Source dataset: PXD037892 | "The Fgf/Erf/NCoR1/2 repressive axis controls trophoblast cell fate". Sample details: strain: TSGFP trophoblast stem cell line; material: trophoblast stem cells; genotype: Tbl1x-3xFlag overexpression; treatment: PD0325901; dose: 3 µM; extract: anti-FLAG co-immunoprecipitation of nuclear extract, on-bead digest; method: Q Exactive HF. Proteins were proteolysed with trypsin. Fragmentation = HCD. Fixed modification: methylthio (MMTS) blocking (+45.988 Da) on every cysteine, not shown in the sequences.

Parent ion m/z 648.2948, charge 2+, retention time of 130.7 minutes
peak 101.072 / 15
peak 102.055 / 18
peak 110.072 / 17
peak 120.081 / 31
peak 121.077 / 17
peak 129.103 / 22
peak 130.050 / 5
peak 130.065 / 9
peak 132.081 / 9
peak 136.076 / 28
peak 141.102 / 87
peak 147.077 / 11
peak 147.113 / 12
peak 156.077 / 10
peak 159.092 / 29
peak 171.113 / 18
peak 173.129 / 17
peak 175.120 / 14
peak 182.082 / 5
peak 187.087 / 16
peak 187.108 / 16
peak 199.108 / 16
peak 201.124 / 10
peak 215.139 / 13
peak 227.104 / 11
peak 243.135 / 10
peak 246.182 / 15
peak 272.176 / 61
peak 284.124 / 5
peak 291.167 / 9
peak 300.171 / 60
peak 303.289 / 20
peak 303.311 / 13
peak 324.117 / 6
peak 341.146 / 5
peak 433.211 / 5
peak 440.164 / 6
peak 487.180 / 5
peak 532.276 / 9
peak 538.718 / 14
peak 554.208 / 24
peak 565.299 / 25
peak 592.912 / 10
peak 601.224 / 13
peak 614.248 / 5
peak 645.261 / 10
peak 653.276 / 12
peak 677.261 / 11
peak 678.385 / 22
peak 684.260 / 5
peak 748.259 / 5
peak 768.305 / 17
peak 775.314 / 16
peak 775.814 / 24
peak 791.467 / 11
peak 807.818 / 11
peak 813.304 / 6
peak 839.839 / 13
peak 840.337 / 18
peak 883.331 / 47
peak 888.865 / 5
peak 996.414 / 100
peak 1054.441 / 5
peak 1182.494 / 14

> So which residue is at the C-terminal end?
Lysine, written K.

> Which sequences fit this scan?
IWLDDVNCSGK, probability 0.90

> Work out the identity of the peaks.
147.11 = y1; 291.17 = y3; 440.16 = y4; 554.21 = y5; 653.28 = y6; 768.31 = y7; 883.33 = y8; 996.41 = y9; 1182.49 = y10; 300.17 = b2; 129.10 = y1-18; 187.11 = y2-17; 272.18 = a2; 159.09 = immonium W

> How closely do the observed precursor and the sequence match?
Theoretical m/z = 648.2916, thus error = +5.0 ppm.

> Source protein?
CD5 antigen-like (Cd5l, Q9QWK4), residues 310 to 320.